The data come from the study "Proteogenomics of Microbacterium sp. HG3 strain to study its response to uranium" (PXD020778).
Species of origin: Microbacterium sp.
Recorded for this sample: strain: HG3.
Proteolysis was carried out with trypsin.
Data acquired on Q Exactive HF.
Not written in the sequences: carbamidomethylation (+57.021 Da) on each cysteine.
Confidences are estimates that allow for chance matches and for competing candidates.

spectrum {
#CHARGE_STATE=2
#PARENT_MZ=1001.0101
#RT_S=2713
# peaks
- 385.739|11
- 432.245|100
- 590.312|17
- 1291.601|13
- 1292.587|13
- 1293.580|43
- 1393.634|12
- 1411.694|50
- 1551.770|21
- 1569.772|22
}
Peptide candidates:
1. GDRIHAIESFGIDGTPSTK (60%)
2. something else (40%)
Measured neutral mass: 2000.006 Da
Fragment matches: 432.245 y4, 1411.694 b13, 1569.772 b15, 1551.770 b15-18, 590.312 y6